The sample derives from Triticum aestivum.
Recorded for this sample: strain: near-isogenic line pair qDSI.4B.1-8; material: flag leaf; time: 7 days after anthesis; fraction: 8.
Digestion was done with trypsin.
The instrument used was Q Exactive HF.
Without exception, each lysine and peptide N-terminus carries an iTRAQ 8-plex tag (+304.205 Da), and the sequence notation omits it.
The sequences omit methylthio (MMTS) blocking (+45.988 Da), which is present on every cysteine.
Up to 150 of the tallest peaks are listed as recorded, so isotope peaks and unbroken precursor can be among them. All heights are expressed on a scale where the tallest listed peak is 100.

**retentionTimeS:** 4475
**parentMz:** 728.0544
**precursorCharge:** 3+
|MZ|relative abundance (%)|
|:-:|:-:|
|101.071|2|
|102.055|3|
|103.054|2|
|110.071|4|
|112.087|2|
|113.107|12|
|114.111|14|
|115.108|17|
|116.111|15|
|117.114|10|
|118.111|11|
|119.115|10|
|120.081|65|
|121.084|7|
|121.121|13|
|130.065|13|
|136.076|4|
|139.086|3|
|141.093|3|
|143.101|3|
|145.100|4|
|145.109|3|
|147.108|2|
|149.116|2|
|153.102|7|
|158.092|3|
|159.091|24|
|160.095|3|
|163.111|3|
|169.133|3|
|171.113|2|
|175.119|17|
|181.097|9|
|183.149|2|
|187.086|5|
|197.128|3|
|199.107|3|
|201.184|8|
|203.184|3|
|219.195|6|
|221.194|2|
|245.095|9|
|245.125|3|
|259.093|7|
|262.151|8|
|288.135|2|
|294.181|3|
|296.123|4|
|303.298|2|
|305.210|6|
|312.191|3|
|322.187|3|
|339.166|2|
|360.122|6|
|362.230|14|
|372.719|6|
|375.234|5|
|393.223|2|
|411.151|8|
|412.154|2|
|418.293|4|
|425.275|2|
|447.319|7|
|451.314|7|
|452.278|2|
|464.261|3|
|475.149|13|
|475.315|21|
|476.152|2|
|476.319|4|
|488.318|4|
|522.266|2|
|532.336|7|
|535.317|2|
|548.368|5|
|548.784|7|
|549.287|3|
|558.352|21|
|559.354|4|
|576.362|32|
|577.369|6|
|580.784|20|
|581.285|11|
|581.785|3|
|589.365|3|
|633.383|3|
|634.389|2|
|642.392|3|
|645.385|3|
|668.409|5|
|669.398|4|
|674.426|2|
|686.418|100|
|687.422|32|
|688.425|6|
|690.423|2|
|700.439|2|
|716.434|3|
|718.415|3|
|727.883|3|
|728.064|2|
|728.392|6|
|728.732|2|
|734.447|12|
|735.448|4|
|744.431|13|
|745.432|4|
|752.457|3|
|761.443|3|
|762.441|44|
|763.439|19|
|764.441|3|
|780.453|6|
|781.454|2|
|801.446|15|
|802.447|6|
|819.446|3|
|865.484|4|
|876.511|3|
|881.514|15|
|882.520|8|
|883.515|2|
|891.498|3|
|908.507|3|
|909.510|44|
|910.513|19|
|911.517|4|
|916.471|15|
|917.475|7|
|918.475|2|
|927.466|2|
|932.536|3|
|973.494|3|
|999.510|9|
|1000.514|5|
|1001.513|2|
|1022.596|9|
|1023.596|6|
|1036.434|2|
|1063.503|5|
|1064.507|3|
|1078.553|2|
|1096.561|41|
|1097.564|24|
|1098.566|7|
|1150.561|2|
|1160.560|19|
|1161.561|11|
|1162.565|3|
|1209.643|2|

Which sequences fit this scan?
1. GLTWFIPM[+15.9949]DDPTLISR	almost certain, 99%

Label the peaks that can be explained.
- immonium R-17, 112.087
- tag reporter, 113.107
- tag reporter, 114.111
- tag reporter, 115.108
- tag reporter, 116.111
- tag reporter, 117.114
- tag reporter, 118.111
- tag reporter, 119.115
- tag reporter, 121.121
- y1-17, 158.092
- immonium W, 159.091
- immonium W 13C, 160.095
- internal PT-28, 171.113
- y1, 175.119
- internal PT-18, 181.097
- internal PT, 199.107
- internal PM[+15.9949], 245.095
- y2-17, 245.125
- y2, 262.151
- internal TW, 288.135
- internal PTL-18, 294.181
- tag ion, 305.210
- internal PTL, 312.191
- internal PM[+15.9949]D, 360.122
- b1, 362.230
- y3, 375.234
- internal PTLI, 425.275
- a2, 447.319
- internal PM[+15.9949]DD, 475.149
- b2, 475.315
- internal PM[+15.9949]DD 13C, 476.152
- b2 13C, 476.319
- y4, 488.318
- a3, 548.368
- y10-64^2, 548.784
- y10-64^2 13C, 549.287
- b3-18, 558.352
- b3-18 13C, 559.354
- b3, 576.362
- b3 13C, 577.369
- y10^2, 580.784
- y10^2 13C, 581.285
- y10^2 13C2, 581.785
- y5, 589.365
- y6-18, 668.409
- y6-17, 669.398
- y6, 686.418
- y6 13C, 687.422
- y6 13C2, 688.425
- a4, 734.447
- a4 13C, 735.448
- b4-18, 744.431
- b4-18 13C, 745.432
- b4, 762.441
- b4 13C, 763.439
- b4 13C2, 764.441
- y7, 801.446
- y7 13C, 802.447
- a5, 881.514
- a5 13C, 882.520
- b5-18, 891.498
- b5, 909.510
- b5 13C, 910.513
- b5 13C2, 911.517
- y8, 916.471
- y8 13C, 917.475
- y8 13C2, 918.475
- y9-64, 999.510
- y9-64 13C, 1000.514
- y9-64 13C2, 1001.513
- b6, 1022.596
- b6 13C, 1023.596
- y9, 1063.503
- y9 13C, 1064.507
- y10-64, 1096.561
- y10-64 13C, 1097.564
- y10-64 13C2, 1098.566
- y10, 1160.560
- y10 13C, 1161.561
- y10 13C2, 1162.565
- y11-64, 1209.643